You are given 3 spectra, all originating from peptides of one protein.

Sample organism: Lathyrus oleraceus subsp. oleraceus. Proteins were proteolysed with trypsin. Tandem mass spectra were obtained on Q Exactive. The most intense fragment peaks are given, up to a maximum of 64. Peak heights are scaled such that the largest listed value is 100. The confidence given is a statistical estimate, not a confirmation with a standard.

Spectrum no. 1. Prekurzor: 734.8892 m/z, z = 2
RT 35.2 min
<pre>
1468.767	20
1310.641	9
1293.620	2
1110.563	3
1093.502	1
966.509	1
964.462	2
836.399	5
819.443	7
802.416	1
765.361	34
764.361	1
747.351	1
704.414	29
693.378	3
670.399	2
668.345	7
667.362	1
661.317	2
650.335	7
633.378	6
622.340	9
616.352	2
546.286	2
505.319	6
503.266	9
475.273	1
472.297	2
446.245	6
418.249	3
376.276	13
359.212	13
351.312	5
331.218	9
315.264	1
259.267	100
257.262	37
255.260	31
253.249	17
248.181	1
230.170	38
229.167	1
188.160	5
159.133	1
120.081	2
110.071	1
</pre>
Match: (tmt)-ESGFN(deam)AQEK(tmt)
Confidence: high
Peaks accounted for:
m/z 120.081: imm. F
m/z 230.170: whole tag
m/z 331.218: a1
m/z 359.212: b1
m/z 376.276: y1
m/z 418.249: a2
m/z 446.245: b2
m/z 475.273: a3
m/z 503.266: b3
m/z 505.319: y2
m/z 616.352: y3-NH3
m/z 622.340: a4
m/z 633.378: y3
m/z 650.335: b4
m/z 704.414: y4
m/z 747.351: b5-H2O
m/z 765.361: b5
m/z 802.416: y5-NH3
m/z 819.443: y5
m/z 836.399: b6
m/z 964.462: b7
m/z 966.509: y6
m/z 1093.502: b8
m/z 1110.563: y8
m/z 1468.767: precursor

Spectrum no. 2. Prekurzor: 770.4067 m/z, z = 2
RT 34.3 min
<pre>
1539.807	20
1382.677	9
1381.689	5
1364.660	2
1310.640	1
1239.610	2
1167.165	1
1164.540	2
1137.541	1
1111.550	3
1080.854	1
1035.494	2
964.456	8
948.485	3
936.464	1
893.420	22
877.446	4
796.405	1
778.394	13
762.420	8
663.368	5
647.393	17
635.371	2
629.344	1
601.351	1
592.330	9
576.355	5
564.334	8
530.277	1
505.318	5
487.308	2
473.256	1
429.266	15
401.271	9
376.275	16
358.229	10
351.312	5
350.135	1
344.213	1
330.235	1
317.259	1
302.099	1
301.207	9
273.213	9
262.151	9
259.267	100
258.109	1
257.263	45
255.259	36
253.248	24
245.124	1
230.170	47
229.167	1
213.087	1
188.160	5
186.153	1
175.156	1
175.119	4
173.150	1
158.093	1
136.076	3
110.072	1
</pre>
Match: (tmt)-AGAYADN(deam)AAEK(tmt)
Confidence: high
Peaks accounted for:
m/z 136.076: imm. Y
m/z 230.170: whole tag
m/z 258.109: internal N(deam)AA
m/z 273.213: a1
m/z 301.207: b1
m/z 302.099: internal ADN(deam)
m/z 330.235: a2
m/z 350.135: internal YAD
m/z 358.229: b2
m/z 376.275: y1
m/z 401.271: a3
m/z 429.266: b3
m/z 487.308: y2-H2O
m/z 505.318: y2
m/z 564.334: a4
m/z 576.355: y3
m/z 592.330: b4
m/z 635.371: a5
m/z 647.393: y4
m/z 663.368: b5
m/z 762.420: y5
m/z 778.394: b6
m/z 877.446: y6
m/z 893.420: b7
m/z 936.464: a8
m/z 948.485: y7
m/z 964.456: b8
m/z 1035.494: b9
m/z 1111.550: y8
m/z 1164.540: b10
m/z 1239.610: y10
m/z 1539.807: precursor

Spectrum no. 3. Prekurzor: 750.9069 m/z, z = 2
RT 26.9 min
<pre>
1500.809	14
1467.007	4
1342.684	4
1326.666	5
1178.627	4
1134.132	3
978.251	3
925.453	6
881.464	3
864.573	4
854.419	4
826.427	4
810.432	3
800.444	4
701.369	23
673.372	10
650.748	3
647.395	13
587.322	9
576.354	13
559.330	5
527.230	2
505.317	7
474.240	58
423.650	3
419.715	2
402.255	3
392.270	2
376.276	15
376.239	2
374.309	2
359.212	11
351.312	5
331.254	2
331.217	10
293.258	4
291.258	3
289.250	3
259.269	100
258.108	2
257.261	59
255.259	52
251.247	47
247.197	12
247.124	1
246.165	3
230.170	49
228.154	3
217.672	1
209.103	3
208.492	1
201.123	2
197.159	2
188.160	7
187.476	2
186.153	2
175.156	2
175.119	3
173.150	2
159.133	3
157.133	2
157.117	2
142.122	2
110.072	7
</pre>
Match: (tmt)-EDINH(ox)AAEK(tmt)
Confidence: fairly high
Peaks accounted for:
m/z 110.072: imm. H
m/z 230.170: whole tag
m/z 331.217: a1
m/z 359.212: b1
m/z 376.276: y1
m/z 474.240: b2
m/z 505.317: y2
m/z 559.330: a3
m/z 576.354: y3
m/z 587.322: b3
m/z 647.395: y4
m/z 673.372: a4
m/z 701.369: b4
m/z 800.444: y5
m/z 826.427: a5
m/z 854.419: b5
m/z 925.453: b6
m/z 1500.809: precursor

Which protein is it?
Late embryogenesis abundant protein ECP63-like domain-containing protein (KIW84_031478, A0A9D4XRX4, Pisum sativum).

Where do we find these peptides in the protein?
ESGFNAQEK (68-76), AGAYADNAAEK (146-156), EDINHAAEK (277-285).

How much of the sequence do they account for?
In residues: 29 of 426, or 7%.